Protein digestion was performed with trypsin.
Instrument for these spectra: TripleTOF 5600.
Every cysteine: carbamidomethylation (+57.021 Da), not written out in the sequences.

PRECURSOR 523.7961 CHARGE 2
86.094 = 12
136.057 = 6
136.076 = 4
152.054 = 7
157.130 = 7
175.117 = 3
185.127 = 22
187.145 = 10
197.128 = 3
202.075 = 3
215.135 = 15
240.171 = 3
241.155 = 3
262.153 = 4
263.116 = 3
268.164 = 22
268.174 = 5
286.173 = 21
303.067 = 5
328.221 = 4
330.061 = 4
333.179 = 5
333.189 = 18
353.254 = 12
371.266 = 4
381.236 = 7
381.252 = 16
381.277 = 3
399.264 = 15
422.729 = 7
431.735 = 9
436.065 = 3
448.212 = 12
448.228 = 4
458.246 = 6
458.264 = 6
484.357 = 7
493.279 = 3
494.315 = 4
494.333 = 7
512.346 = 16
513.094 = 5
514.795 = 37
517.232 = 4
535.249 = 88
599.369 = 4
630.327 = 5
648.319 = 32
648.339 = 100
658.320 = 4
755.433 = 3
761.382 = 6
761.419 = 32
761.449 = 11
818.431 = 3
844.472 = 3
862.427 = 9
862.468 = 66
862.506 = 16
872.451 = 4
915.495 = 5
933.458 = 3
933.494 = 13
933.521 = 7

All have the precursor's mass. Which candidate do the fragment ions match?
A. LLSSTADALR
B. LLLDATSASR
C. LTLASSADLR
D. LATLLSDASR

Candidate D. Matched b and y ions: 2 for A, 4 for B, 6 for C and 15 for D.

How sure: confident
Fragment assignments: 175.117 -> y1 | 262.153 -> y2 | 333.189 -> y3 | 448.212 -> y4 | 535.249 -> y5 | 648.339 -> y6 | 761.419 -> y7 | 862.468 -> y8 | 431.735 -> y8²⁺ | 933.494 -> y9 | 185.127 -> b2 | 286.173 -> b3 | 399.264 -> b4 | 512.346 -> b5 | 599.369 -> b6 | 517.232 -> y5-H2O | 630.327 -> y6-H2O | 422.729 -> y8-H2O²⁺ | 915.495 -> y9-H2O | 458.246 -> y9-H2O²⁺ | 268.164 -> b3-H2O | 381.252 -> b4-H2O | 494.333 -> b5-H2O | 371.266 -> a4 | 514.795 -> precursor-H2O²⁺ | 328.221 -> TLL internal | 86.094 -> imm(L/I)